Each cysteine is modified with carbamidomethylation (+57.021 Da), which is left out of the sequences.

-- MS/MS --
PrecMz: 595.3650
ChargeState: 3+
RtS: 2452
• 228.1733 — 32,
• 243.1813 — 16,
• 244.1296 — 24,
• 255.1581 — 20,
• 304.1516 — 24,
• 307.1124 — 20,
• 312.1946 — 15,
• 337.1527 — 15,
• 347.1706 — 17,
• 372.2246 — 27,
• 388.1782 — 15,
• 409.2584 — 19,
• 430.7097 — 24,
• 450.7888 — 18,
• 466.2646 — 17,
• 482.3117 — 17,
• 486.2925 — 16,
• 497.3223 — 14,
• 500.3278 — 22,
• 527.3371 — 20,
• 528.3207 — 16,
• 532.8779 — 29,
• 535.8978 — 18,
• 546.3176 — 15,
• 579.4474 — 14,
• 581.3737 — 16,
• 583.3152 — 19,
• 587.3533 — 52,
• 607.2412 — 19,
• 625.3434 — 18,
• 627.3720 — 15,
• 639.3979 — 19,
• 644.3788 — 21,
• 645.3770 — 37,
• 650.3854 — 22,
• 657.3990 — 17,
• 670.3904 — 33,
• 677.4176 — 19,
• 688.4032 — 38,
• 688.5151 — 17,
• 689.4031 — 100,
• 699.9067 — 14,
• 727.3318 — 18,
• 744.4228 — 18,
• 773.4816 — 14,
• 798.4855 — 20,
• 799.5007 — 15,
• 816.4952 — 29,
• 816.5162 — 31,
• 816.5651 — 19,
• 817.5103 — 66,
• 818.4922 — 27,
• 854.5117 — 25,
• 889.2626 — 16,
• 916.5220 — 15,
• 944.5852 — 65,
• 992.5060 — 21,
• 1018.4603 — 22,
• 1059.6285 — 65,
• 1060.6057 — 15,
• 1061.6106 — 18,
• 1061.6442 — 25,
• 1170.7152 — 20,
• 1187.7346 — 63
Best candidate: LLAAEVKDKKTGEILR - 0.90
Formula: C79H142N22O24
Theoretical neutral mass: 1783.0567 Da
Precursor error: +9.2 ppm
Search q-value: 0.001
Stretches of unproven order: L1-K7, G12-R16
Ions assigned: [(587.3533, "y5"), (688.4032, "y6"), (816.4952, "y7"), (944.5852, "y8"), (1059.6285, "y9"), (670.3904, "y6-H2O"), (798.4855, "y7-H2O"), (699.9067, "y12-NH3(2+)")]

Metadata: The sample was digested using trypsin.